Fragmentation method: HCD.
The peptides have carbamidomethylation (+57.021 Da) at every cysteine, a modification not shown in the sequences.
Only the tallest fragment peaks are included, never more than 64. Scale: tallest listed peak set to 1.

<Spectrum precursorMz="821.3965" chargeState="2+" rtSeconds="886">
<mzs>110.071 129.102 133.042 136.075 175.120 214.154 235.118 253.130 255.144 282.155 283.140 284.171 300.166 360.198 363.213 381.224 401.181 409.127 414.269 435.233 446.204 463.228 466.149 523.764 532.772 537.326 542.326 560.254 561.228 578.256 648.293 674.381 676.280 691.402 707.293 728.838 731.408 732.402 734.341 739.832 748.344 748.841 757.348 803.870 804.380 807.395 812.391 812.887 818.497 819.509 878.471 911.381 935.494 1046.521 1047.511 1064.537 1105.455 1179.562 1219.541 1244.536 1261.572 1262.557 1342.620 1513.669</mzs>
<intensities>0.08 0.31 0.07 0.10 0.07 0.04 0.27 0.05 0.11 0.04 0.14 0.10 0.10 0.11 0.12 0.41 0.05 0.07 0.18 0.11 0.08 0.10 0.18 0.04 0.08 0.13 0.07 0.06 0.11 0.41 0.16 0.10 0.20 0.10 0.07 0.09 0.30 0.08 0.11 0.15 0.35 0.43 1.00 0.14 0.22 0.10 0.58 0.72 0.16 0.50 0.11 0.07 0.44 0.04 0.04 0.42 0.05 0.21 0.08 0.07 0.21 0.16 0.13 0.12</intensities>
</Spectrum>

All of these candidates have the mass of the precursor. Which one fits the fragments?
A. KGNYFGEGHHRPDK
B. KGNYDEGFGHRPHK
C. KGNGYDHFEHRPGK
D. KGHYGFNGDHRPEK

Final answer: B, KGNYDEGFGHRPHK.

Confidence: 0.99
Identified fragments:
110.071 imm H
129.102 y1-H2O
136.075 imm Y
235.118 int(PH)
282.155 b3-H2O
283.140 b3-NH3
284.171 y2
300.166 b3
363.213 y3-H2O
381.224 y3
435.233 a4
446.204 b4-NH3
463.228 b4
523.764 y9-H2O++
532.772 y9++
537.326 y4
561.228 b5-NH3
578.256 b5
674.381 y5
707.293 b6
728.838 y12++
731.408 y6
739.832 b13-NH3++
748.344 b13++
748.841 y13-NH3++
757.348 y13++
812.391 parent-H2O++
812.887 parent-NH3++
878.471 y7
911.381 b8
935.494 y8
1046.521 y9-H2O
1047.511 y9-NH3
1064.537 y9
1105.455 b10
1179.562 y10
1244.536 b11-NH3
1261.572 b11
1342.620 y11